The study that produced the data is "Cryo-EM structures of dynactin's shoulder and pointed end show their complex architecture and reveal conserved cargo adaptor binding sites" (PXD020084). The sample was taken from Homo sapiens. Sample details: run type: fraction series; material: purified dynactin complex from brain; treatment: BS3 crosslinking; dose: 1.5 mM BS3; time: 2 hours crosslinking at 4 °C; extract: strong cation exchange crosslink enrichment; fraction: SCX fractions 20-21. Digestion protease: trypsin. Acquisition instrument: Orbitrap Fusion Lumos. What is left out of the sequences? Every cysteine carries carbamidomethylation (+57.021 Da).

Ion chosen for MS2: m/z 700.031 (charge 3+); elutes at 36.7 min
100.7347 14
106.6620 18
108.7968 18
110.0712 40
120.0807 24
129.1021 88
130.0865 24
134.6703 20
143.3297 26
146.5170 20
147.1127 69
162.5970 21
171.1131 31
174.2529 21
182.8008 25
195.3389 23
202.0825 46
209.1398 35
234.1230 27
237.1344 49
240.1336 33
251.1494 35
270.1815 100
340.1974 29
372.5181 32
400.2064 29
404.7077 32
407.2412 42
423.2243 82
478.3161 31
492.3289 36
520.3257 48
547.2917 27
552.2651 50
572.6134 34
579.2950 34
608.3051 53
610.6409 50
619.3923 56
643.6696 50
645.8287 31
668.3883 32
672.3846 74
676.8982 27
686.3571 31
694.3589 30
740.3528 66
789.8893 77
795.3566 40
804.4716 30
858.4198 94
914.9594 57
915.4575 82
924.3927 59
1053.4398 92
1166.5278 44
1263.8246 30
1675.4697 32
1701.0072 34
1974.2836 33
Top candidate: LGVLHVGQKLEEQDEFEK
Confidence: very strong
Molecular formula: C93H148N24O31
Theoretical neutral mass: 2097.0742 Da
Backbone bonds with an ion: 13 of 17
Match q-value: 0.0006
Source protein: Phosphatidylinositol-3-phosphatase SAC1 (SACM1L, Q9NTJ5)
Taxon: Homo sapiens
Observed mass: 2097.071 Da
Marked peaks: 110.0712 [imm(H)], 120.0807 [imm(F)], 129.1021 [y1-H2O], 130.0865 [y1-NH3], 147.1127 [y1], 171.1131 [b2], 209.1398 [int. HV-CO], 237.1344 [int. HV], 251.1494 [int. LH], 270.1815 [b3], 407.2412 [int. GVLH], 423.2243 [y3], 492.3289 [a5], 520.3257 [b5], 552.2651 [y4], 619.3923 [b6], 694.3589 [p-NH3+++], 740.3528 [y12++], 789.8893 [y13++], 795.3566 [y6], 804.4716 [b8], 858.4198 [y14++], 914.9594 [y15++], 915.4575 [y15++ iso1], 924.3927 [y7], 1053.4398 [y8], 1166.5278 [y9]